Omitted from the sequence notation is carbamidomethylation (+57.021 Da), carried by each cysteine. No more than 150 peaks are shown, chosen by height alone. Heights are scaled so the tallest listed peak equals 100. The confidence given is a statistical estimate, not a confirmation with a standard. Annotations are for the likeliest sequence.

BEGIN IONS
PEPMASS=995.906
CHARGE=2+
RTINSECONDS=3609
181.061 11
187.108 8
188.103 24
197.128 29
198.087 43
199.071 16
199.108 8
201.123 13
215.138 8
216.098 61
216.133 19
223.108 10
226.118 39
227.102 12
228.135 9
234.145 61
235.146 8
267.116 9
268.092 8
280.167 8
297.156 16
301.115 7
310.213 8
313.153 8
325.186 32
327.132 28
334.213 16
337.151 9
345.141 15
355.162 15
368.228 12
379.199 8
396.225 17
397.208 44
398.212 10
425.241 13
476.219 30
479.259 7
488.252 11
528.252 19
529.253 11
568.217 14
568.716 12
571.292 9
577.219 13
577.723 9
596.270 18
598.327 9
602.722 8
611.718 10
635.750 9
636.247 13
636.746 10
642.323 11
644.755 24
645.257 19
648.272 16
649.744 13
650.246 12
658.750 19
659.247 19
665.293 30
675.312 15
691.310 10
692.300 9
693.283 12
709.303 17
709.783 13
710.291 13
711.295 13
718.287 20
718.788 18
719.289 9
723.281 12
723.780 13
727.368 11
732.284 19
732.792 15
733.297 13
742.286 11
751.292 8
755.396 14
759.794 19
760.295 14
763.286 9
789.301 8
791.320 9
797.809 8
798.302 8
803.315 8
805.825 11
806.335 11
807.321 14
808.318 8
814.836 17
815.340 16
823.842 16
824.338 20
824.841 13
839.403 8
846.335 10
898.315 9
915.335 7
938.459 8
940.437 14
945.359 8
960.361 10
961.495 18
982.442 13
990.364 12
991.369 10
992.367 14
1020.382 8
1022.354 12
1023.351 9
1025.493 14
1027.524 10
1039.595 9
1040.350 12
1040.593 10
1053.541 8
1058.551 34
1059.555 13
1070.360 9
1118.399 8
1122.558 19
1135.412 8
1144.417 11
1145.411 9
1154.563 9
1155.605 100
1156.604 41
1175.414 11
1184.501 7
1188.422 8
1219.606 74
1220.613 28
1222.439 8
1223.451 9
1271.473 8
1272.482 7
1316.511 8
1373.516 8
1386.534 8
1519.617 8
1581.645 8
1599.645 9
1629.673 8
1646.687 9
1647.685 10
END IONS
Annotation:
  234.145 y_2
  397.208 y_3
  528.252 y_4
  675.312 y_5
  982.442 y_8
  1135.412 y_9
  568.217 y_9^2+
  1222.439 y_10
  611.718 y_10^2+
  1646.687 y_14
  823.842 y_14^2+
  216.098 b_2
  345.141 b_3
  1316.511 b_12
  216.133 y_2-18
  379.199 y_3-18
  1118.399 y_9-17
  602.722 y_10-18^2+
  1629.673 y_14-17
  814.836 y_14-18^2+
  198.087 b_2-18
  199.071 b_2-17
  327.132 b_3-18
  992.367 b_9-17
  188.103 a_2
  310.213 int PVL
  425.241 int PVLD
  235.146 y_2 13C
  398.212 y_3 13C
  529.253 y_4 13C
  568.716 y_9^2+ 13C
  815.340 y_14-18^2+ 13C
  824.338 y_14^2+ 13C
  824.841 y_14^2+ 13C2
  1223.451 y_10 13C
  1647.685 y_14 13C
Sequences that fit:
#1 NTEPVLDSDGSYFMYSK plus a calcium ion in place of two protons (+37.947 Da), site not determined - 0.90
Neutral mass: 1989.797 Da

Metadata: enzyme=trypsin. Measured on Q Exactive (HCD).